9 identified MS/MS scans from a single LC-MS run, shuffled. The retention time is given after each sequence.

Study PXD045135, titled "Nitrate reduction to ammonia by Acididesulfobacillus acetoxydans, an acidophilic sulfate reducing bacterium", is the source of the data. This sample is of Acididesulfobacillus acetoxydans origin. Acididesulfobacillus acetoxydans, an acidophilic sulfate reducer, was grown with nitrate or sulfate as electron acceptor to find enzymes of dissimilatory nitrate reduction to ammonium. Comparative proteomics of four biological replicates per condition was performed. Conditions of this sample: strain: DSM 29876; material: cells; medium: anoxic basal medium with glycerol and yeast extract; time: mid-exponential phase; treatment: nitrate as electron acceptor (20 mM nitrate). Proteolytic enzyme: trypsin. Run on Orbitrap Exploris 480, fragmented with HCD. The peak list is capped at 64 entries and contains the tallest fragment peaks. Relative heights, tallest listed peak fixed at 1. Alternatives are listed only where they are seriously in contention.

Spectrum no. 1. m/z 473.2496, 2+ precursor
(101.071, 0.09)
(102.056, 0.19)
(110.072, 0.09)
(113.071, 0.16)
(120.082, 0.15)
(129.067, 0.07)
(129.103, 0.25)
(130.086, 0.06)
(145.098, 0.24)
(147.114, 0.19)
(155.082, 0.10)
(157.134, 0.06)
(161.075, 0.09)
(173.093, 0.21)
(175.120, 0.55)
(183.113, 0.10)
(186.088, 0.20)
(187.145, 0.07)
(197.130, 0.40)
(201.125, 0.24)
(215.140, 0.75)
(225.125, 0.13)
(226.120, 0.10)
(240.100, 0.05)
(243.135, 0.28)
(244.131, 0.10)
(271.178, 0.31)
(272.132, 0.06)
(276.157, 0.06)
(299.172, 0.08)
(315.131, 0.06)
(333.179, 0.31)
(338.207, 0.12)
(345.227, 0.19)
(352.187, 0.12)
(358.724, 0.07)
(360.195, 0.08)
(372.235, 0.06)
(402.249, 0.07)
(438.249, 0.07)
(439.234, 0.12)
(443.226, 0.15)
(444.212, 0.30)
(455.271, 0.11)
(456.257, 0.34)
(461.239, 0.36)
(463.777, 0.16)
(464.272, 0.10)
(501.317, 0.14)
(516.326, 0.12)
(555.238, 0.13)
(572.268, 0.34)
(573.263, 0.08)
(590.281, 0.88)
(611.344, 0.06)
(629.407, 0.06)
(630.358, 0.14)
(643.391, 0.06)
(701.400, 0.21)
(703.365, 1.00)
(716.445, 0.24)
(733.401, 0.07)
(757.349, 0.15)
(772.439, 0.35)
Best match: ELLEQGEK
Conf.: 99%
Fragment annotation: immonium Q = 101.071; a1 = 102.056; y1-H2O = 129.103; y1-NH3 = 130.086; y1 = 147.114; int QG = 186.088; a2 = 215.140; b2-H2O = 225.125; b2 = 243.135; y2 = 276.157; int EQG = 315.131; y3 = 333.179; b3-H2O = 338.207; y6²⁺ = 352.187; y4-H2O = 443.226; y4-NH3 = 444.212; y4 = 461.239; y5-H2O = 572.268; y5 = 590.281; y6 = 703.365
Probable second peptide in the scan: ATAAEVINR, 2+, precursor 472.76. Ions: b2 = 173.093; y1 = 175.120; b3 = 244.131; y3 = 402.249; y4 = 501.317; y5 = 630.358; y6 = 701.400; y7 = 772.439
Retention time: 9.9 min

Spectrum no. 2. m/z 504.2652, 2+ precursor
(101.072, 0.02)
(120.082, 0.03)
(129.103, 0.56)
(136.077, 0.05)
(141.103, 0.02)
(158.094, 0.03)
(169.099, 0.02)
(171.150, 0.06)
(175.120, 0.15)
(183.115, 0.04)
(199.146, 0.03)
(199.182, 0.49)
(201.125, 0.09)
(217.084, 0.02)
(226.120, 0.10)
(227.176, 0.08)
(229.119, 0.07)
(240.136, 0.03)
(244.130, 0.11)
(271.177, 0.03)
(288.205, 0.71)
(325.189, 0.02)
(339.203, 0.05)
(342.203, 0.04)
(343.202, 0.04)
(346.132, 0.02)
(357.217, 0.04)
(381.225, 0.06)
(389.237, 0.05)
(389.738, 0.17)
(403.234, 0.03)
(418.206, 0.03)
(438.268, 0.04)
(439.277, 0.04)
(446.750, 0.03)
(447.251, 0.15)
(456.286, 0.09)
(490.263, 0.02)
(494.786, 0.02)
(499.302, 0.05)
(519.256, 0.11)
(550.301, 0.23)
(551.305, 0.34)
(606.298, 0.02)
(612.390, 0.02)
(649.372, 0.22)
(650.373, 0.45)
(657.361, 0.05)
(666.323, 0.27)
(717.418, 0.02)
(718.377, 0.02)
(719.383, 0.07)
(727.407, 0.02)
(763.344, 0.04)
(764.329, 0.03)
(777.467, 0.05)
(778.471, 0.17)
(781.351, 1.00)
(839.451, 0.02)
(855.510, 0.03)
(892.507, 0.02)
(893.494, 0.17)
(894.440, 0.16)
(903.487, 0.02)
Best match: LIDFTNER
Conf.: 99%
Fragment annotation: immonium F = 120.082; y1-NH3 = 158.094; y1 = 175.120; a2 = 199.182; b2 = 227.176; b3 = 342.203; y3 = 418.206; y4 = 519.256; y5 = 666.323; y6-H2O = 763.344; y6-NH3 = 764.329; y6 = 781.351; y7 = 894.440
Probable second peptide in the scan: LDKVFDLR, 2+, precursor 503.29. Ions: b2 = 229.119; y2 = 288.205; b3 = 357.217; y3 = 403.234; b4 = 456.286; y4 = 550.301; y5 = 649.372; b6 = 718.377; y6 = 777.467
Retention time: 20.5 min

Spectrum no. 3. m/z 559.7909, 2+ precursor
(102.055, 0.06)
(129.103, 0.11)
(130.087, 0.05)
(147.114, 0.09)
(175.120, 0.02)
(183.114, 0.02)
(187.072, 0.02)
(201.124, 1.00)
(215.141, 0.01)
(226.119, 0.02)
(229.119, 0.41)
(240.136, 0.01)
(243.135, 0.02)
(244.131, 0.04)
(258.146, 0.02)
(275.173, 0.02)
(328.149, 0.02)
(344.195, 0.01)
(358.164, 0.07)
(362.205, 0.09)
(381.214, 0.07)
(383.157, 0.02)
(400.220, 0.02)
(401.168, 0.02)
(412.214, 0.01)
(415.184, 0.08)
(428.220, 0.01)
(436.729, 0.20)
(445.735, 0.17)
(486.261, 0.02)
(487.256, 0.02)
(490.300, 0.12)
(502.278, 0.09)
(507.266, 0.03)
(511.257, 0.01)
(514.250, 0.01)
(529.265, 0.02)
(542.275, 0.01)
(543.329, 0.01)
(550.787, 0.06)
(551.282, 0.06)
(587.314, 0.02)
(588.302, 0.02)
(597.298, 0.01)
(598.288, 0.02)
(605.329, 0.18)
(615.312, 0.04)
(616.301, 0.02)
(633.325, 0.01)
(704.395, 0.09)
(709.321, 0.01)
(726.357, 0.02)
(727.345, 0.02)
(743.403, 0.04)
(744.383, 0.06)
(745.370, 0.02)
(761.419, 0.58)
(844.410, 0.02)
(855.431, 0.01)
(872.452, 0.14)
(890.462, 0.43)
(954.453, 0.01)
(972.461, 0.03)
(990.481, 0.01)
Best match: DLEGVDKSQK
Conf.: 99%
Fragment annotation: immonium E = 102.055; y1-H2O = 129.103; y1-NH3 = 130.087; y1 = 147.114; int EG = 187.072; a2 = 201.124; int LE-CO = 215.141; b2 = 229.119; int LE = 243.135; int DK = 244.131; y2-NH3 = 258.146; y2 = 275.173; y3-H2O = 344.195; b3 = 358.164; y3 = 362.205; y7²⁺ = 381.214; int GVDK = 400.220; int EGVD = 401.168; b4 = 415.184; y8-H2O²⁺ = 436.729; y8²⁺ = 445.735; a5 = 486.261; y4 = 490.300; y9²⁺ = 502.278; b5 = 514.250; prec-H2O²⁺ = 550.787; prec-NH3²⁺ = 551.282; y5-H2O = 587.314; y5-NH3 = 588.302; y5 = 605.329; y6 = 704.395; y7-H2O = 743.403; y7 = 761.419; b8 = 844.410; y8-H2O = 872.452; y8 = 890.462; b9-H2O = 954.453; b9 = 972.461
Retention time: 6.6 min

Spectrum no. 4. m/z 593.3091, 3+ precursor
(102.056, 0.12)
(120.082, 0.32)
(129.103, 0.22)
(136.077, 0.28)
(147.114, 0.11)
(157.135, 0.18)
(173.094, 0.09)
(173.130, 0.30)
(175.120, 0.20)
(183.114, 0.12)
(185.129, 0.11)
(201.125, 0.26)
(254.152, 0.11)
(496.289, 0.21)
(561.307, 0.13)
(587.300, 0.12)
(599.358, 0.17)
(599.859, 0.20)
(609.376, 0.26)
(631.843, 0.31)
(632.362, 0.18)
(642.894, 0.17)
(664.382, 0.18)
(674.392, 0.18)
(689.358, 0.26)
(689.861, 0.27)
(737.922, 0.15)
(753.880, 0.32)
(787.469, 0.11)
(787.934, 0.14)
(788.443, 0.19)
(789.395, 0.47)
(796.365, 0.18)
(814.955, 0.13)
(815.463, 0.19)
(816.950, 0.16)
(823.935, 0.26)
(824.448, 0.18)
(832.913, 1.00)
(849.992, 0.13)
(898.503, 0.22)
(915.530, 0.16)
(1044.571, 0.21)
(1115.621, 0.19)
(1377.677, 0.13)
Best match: LSAEDFAEQLLREEK
Conf.: 99%
Fragment annotation: immonium E = 102.056; immonium F = 120.082; y1-H2O = 129.103; y1 = 147.114; a2 = 173.130; b2-H2O = 183.114; b2 = 201.125; b3-H2O = 254.152; y4 = 561.307; prec-H2O³⁺ = 587.300; y10²⁺ = 631.843; y5 = 674.392; y11²⁺ = 689.358; y11²⁺ isotope = 689.861; y12²⁺ = 753.880; y6 = 787.469; y13²⁺ = 789.395; y14²⁺ = 832.913; y7-NH3 = 898.503; y7 = 915.530; y8 = 1044.571; y9 = 1115.621
Retention time: 36.4 min

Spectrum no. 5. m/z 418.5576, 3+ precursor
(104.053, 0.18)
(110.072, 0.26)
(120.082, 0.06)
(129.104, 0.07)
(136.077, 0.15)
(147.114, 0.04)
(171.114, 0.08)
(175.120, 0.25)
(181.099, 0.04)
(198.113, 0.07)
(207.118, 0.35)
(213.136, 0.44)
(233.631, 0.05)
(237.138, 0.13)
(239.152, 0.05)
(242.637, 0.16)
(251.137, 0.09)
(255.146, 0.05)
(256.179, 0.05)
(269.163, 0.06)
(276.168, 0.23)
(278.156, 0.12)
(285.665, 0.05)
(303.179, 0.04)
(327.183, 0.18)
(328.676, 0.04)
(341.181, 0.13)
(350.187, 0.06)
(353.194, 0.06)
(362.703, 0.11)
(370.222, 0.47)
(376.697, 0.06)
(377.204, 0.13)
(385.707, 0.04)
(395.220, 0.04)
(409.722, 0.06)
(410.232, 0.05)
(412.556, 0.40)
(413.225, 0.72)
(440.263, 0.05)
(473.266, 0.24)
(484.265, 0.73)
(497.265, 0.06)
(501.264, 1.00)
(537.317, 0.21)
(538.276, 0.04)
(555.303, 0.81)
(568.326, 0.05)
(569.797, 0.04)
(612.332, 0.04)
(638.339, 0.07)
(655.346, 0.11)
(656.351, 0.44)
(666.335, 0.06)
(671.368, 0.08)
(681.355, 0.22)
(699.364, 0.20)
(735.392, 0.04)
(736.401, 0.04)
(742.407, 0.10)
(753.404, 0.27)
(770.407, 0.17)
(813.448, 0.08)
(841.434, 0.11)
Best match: VRNMPTAAHTR
Conf.: 99%
Fragment annotation: immonium M = 104.053; immonium H = 110.072; y1 = 175.120; y3-H2O²⁺ = 198.113; y3²⁺ = 207.118; y4-H2O²⁺ = 233.631; b2-NH3 = 239.152; y4²⁺ = 242.637; b4²⁺ = 251.137; b2 = 256.179; y2 = 276.168; y5²⁺ = 278.156; y6²⁺ = 328.676; b6-H2O²⁺ = 341.181; b6²⁺ = 350.187; b3-NH3 = 353.194; b3 = 370.222; b7-H2O²⁺ = 376.697; y7²⁺ = 377.204; b7²⁺ = 385.707; y3-H2O = 395.220; prec-H2O³⁺ = 412.556; y3 = 413.225; a4 = 473.266; y4 = 484.265; b4 = 501.264; y5-NH3 = 538.276; y5 = 555.303; y6-H2O = 638.339; y6 = 656.351; a6 = 671.368; b6-H2O = 681.355; b6 = 699.364; y7-H2O = 735.392; a7 = 742.407; y7 = 753.404; b7 = 770.407; a8 = 813.448; b8 = 841.434
Retention time: 5.3 min

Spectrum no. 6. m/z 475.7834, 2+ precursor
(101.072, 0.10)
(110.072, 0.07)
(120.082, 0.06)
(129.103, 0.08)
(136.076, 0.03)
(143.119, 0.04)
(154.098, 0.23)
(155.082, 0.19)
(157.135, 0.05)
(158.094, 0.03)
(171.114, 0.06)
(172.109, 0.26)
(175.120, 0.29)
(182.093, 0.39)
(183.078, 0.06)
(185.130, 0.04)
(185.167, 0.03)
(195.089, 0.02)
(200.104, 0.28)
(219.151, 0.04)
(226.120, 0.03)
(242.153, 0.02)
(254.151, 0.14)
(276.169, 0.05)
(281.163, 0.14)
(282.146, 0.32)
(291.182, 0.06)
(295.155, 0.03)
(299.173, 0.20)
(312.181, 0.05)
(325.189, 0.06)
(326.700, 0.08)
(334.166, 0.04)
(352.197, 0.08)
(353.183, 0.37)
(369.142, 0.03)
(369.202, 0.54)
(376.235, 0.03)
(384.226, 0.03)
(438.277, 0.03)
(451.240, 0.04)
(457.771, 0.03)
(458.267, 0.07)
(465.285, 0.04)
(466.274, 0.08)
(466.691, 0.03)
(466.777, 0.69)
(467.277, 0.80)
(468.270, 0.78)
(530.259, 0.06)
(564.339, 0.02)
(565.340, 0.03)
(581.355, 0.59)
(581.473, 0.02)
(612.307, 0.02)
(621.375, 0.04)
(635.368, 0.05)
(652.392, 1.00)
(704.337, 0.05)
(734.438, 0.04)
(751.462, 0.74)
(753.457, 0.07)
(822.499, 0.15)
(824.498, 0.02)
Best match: QAVALVGHR
Conf.: 99%
Fragment annotation: a1 = 101.072; immonium H = 110.072; int AV-CO = 143.119; int AL-CO = 157.135; y1-NH3 = 158.094; int AV = 171.114; a2 = 172.109; y1 = 175.120; b2-H2O = 182.093; b2-NH3 = 183.078; int AL = 185.130; int GH = 195.089; b2 = 200.104; int AVA = 242.153; b3-H2O = 281.163; b3-NH3 = 282.146; y5²⁺ = 291.182; y2-NH3 = 295.155; b3 = 299.173; y2 = 312.181; y6²⁺ = 326.700; b4-H2O = 352.197; b4-NH3 = 353.183; y3 = 369.202; y7²⁺ = 376.235; y4-NH3 = 451.240; b5-H2O = 465.285; b5-NH3 = 466.274; prec-H2O²⁺ = 466.777; prec-H2O²⁺ isotope = 467.277; y4 = 468.270; b6-NH3 = 565.340; y5 = 581.355; b7-H2O = 621.375; y6-NH3 = 635.368; y6 = 652.392; y7-NH3 = 734.438; y7 = 751.462; y8 = 822.499
Retention time: 8.3 min

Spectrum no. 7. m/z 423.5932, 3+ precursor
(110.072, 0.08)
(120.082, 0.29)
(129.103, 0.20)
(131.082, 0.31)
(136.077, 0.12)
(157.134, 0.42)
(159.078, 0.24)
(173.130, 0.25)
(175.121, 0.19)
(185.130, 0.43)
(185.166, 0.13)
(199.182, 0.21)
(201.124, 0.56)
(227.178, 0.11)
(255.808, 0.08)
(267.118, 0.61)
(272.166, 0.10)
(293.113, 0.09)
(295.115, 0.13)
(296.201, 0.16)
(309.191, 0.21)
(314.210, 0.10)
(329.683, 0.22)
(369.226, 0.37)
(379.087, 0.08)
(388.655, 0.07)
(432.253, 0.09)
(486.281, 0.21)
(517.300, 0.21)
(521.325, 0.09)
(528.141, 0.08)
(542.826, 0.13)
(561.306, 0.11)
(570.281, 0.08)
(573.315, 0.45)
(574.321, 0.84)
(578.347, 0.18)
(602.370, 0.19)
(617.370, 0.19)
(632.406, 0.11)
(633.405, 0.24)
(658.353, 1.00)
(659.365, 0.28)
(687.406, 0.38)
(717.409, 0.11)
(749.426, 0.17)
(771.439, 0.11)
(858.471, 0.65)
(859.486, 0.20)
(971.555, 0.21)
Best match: IALLSLPEKER
Conf.: 99%
Fragment annotation: a2 = 157.134; y1 = 175.121; b2 = 185.130; int LLS-H2O = 296.201; int LLS = 314.210; y5²⁺ = 329.683; y3 = 432.253; y8²⁺ = 486.281; y9²⁺ = 542.826; y4 = 561.306; y10²⁺ = 578.347; y5 = 658.353; y6 = 771.439; y7 = 858.471; y8 = 971.555
Retention time: 23.3 min

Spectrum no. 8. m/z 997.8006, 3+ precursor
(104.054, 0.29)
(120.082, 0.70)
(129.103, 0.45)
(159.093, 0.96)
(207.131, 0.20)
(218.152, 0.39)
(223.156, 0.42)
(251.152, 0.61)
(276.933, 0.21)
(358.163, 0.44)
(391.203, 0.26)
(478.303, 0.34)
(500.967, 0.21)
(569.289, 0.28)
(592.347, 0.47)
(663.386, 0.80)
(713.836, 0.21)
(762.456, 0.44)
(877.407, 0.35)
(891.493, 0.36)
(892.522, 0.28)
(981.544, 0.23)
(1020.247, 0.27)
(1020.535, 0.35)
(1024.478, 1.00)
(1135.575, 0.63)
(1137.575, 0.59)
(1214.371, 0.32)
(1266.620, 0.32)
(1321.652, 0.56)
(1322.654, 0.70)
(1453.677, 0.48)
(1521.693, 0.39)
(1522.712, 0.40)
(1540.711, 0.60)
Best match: HIPLDEDGFLEDASMWDEEVANFLAK
Conf.: 99%
Fragment annotation: immonium M = 104.054; immonium F = 120.082; y1-H2O = 129.103; immonium W = 159.093; y2 = 218.152; a2 = 223.156; b2 = 251.152; int LDE = 358.163; y4 = 478.303; b10²⁺ = 569.289; y5 = 592.347; y6 = 663.386; y7 = 762.456; b8 = 877.407; y8 = 891.493; y9 = 1020.535; b9 = 1024.478; y10 = 1135.575; b10 = 1137.575; b11 = 1266.620; y11 = 1321.652; y11 isotope = 1322.654; b14-H2O = 1521.693; y13-NH3 = 1522.712
Retention time: 55.0 min

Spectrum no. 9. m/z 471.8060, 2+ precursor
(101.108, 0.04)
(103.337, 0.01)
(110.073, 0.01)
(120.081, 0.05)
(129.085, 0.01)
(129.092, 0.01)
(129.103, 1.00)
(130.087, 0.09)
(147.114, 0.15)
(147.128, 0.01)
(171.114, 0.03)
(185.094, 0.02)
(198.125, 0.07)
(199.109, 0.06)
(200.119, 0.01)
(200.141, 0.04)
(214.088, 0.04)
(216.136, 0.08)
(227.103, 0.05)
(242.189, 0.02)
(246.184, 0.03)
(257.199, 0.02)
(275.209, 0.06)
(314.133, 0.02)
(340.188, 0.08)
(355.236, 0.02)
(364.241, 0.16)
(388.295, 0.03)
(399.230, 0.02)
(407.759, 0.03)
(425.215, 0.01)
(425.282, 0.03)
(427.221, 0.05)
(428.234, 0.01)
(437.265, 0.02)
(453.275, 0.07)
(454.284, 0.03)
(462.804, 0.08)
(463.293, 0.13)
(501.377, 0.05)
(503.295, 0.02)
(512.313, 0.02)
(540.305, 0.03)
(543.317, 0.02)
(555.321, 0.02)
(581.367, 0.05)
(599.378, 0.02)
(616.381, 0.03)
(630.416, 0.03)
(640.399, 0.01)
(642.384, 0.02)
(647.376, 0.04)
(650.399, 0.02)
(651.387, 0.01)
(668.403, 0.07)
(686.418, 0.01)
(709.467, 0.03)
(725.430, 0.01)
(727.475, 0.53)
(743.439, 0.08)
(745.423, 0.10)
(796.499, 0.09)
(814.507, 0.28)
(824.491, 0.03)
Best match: KSPELLKK
Conf.: 99%
Fragment annotation: a1 = 101.108; y1-H2O = 129.103; y1-NH3 = 130.087; y1 = 147.114; int SP = 185.094; b2-H2O = 198.125; b2-NH3 = 199.109; b2 = 216.136; int PE = 227.103; int LK = 242.189; y2-H2O = 257.199; y2 = 275.209; int PEL = 340.188; y6-H2O²⁺ = 355.236; y6²⁺ = 364.241; y3 = 388.295; y7²⁺ = 407.759; int SPEL = 427.221; int PELL = 453.275; prec-H2O²⁺ = 462.804; prec-NH3²⁺ = 463.293; y4 = 501.377; b5 = 555.321; int PELLK = 581.367; y5 = 630.416; b6-H2O = 650.399; b6 = 668.403; y6-H2O = 709.467; y6 = 727.475; b7 = 796.499; y7 = 814.507
Retention time: 5.7 min